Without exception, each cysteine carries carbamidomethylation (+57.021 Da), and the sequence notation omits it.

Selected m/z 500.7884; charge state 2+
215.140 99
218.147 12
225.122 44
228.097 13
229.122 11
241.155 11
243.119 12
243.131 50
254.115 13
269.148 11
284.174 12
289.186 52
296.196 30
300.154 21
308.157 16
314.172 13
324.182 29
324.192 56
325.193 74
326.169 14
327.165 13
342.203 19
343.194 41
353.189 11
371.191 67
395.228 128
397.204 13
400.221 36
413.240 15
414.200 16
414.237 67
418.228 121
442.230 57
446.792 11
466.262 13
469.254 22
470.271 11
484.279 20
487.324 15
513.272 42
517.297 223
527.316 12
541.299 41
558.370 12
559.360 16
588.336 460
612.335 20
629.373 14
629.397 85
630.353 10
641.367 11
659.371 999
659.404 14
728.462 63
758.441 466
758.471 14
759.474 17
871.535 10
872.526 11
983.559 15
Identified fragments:
mz,ion
218.147,y2 +AK
289.186,y3 +A
418.228,y4 +E
517.297,y5 +V
588.336,y6 +A
659.371,y7 +A
758.441,y8 +V
871.535,y9 +L
243.131,b2 +EL
342.203,b3 +V
413.240,b4 +A
484.279,b5 +A
400.221,y4-H2O
641.367,y7-H2O
225.122,b2-H2O
324.192,b3-H2O
395.228,b4-H2O
466.262,b5-H2O
215.140,a2
300.154,internal AVE
371.191,internal AAVE
Best candidate: ELVAAVEAAK 99%
Mods: none; Calculated monoisotopic mass: 999.5601 Da; Explained intensity: 76%; Bonds covered: 8 of 9; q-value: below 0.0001; Order not fixed by the main ion series: A9-K10

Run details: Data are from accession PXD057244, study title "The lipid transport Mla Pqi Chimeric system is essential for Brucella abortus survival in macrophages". Sample from Brucella abortus. The sample: material: cell lysate; extract: Strep-tag affinity pull-down of MpcA (MagStrep XT beads). Proteolytic enzyme: trypsin. Instrument for these spectra: timsTOF Pro.